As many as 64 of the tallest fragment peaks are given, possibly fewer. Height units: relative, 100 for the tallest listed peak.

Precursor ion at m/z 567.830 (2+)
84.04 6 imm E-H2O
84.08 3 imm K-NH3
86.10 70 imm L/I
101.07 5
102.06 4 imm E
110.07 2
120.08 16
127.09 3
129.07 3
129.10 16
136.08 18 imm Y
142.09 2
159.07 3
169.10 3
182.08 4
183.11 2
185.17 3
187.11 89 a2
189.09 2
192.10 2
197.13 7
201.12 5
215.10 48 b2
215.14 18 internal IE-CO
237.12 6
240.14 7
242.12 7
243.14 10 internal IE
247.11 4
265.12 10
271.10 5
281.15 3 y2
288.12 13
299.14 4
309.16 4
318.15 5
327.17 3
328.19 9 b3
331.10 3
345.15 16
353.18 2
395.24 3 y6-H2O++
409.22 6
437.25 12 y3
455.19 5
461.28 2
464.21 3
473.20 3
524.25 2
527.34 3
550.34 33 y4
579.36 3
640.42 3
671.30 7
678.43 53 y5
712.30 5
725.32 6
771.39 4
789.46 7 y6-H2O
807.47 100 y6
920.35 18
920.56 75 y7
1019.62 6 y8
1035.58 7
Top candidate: DVIEKIRYV (confidence 0.99)
Bond coverage: 7 of 8
Source protein: ATP-dependent DNA/RNA helicase DHX36 (DHX36, Q9H2U1)
Position in protein: 400-408
Protein's organism: Homo sapiens
Precursor neutral mass: 1133.645 Da
Order not fixed by the main ion series: Y8-V9

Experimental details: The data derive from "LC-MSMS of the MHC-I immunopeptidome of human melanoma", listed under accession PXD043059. Sample organism: Homo sapiens. Conditions of this sample: extract: MHC class I immunoprecipitated peptides. The analysis was done without digesting the sample with a protease. Tandem mass spectra were obtained on orbitrap.